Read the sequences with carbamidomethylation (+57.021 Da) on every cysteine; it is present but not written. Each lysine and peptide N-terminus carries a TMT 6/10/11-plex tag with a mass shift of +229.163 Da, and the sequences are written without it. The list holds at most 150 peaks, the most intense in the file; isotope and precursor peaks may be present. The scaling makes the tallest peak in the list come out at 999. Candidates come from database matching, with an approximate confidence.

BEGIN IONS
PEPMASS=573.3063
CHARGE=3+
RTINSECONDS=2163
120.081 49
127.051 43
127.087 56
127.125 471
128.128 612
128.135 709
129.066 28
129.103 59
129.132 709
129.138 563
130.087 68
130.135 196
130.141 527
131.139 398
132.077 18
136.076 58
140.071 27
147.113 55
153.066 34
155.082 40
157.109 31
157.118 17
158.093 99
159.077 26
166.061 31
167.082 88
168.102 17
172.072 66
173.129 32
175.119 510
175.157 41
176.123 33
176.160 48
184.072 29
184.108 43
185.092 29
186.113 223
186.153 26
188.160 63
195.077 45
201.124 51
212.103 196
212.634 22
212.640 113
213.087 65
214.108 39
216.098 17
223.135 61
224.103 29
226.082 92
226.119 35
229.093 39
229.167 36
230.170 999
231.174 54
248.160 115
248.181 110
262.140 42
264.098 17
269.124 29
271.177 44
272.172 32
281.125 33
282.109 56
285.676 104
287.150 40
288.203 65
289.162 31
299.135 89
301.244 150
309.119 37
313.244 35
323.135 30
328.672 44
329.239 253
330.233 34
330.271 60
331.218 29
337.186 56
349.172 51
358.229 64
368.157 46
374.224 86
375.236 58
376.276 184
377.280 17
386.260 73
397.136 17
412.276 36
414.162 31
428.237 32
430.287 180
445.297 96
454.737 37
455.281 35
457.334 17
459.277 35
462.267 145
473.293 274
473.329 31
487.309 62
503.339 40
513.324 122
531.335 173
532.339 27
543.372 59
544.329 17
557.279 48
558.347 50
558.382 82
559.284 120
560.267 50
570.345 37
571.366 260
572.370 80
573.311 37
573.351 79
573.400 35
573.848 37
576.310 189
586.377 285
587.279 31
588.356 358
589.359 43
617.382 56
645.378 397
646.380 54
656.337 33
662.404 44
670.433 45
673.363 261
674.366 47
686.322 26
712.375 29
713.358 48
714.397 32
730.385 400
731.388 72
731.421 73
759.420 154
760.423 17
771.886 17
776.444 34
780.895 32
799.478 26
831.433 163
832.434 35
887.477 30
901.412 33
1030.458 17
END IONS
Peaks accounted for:
175.12 → y1 +R
288.20 → y2 +I
375.24 → y3 +S
462.27 → y4 +S
576.31 → y5 +N
673.36 → y6 +P
337.19 → y6^2+
730.39 → y7 +G
831.43 → y8 +T
329.24 → b1 +V
430.29 → b2 +T
531.34 → b3 +T
588.36 → b4 +G
645.38 → b5 +G
759.42 → b6 +N
887.48 → b7 +Q
157.11 → y1-H2O
158.09 → y1-NH3
271.18 → y2-NH3
559.28 → y5-NH3
656.34 → y6-NH3
328.67 → y6-NH3^2+
712.38 → y7-H2O
713.36 → y7-NH3
412.28 → b2-H2O
513.32 → b3-H2O
570.35 → b4-H2O
301.24 → a1
503.34 → a3
617.38 → a5
731.42 → a6
573.31 → p^3+
127.09 → int(GP-CO)
155.08 → int(GP)
159.08 → int(TG)
172.07 → int(GN)
173.13 → int(SI-CO)
184.11 → int(PN-CO)
201.12 → int(SI)
212.10 → int(PN)
216.10 → int(TGG)
229.09 → int(GGN)
269.12 → int(GPN)
281.13 → int(PNS-H2O)
299.14 → int(PNS)
230.17 → cleaved tag
127.13 → tag reporter
128.13 → tag reporter
128.14 → tag reporter
129.13 → tag reporter
129.14 → tag reporter
130.14 → tag reporter
130.14 → tag reporter
131.14 → tag reporter
176.12 → y1 isotope
231.17 → cleaved tag isotope
532.34 → b3 isotope
589.36 → b4 isotope
646.38 → b5 isotope
674.37 → y6 isotope
731.39 → y7 isotope
760.42 → b6 isotope
832.43 → y8 isotope
Peptide: VTTGGNQTGPNSSIR [very strong]
Modifications: only the fixed ones; Chemical formula: C67[13C]4H121N22[15N]O26; Theoretical neutral mass: 1716.8958 Da; Explained intensity: 68%; From protein: Mitochondrial antiviral-signaling protein (Mavs, Q8VCF0); Residues: 372-386; Species: Mus musculus; Observed mass: 1716.897 Da; Order taken from the database: none

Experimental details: This sample is of Mus musculus origin. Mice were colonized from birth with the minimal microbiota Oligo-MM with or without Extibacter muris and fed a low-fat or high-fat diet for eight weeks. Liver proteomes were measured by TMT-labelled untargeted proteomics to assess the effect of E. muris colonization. Sample details: material: liver. The digest was prepared with trypsin. The measurements were made on Q Exactive HF.